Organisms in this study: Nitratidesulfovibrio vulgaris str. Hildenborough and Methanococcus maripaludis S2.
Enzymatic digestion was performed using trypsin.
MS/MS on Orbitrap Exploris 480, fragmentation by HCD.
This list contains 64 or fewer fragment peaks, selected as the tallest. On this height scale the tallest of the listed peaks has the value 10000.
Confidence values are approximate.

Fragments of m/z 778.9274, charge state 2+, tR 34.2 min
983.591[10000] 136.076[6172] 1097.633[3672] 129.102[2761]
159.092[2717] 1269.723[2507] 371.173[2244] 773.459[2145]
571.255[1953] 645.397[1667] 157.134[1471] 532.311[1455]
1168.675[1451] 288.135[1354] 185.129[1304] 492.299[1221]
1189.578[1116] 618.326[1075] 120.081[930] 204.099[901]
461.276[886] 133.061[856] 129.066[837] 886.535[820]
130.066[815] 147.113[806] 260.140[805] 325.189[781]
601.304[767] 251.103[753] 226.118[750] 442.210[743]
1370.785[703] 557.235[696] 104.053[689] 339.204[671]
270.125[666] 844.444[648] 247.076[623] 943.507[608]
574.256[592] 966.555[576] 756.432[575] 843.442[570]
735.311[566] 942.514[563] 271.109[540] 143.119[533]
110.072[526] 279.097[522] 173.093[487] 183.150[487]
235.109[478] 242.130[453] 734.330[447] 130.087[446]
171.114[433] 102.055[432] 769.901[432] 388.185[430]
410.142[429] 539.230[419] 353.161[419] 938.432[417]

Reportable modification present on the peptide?
No, none.

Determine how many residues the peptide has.
Peptide length = 14 residues.

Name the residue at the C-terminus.
Lysine [K].

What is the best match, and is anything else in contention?
WTTANPIQLANSIK
Estimated probability: 0.99
Competing matches: none close

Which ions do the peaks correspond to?
mz,ion
129.102,y1-H2O
130.087,y1-NH3
147.113,y1
157.134,int. LA-CO
159.092,immonium W
173.093,int. TA
185.129,int. LA
260.140,a2
270.125,b2-H2O
288.135,b2
325.189,int. NPI
339.204,int. PIQ
371.173,b3-H2O
388.185,int. TTAN
442.210,b4-H2O
461.276,y4
492.299,y9(2+)
532.311,y5
557.235,b5-NH3
574.256,b5
645.397,y6
756.432,y7-NH3
773.459,y7
886.535,y8
966.555,y9-NH3
983.591,y9
1097.633,y10
1168.675,y11
1269.723,y12
1370.785,y13

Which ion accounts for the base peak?
m/z 983.591 is assigned as y9, that is, the last 9 residues (PIQLANSIK), charge 1+.

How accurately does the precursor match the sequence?
The error is +2.8 ppm, given a calculated m/z of 778.9252.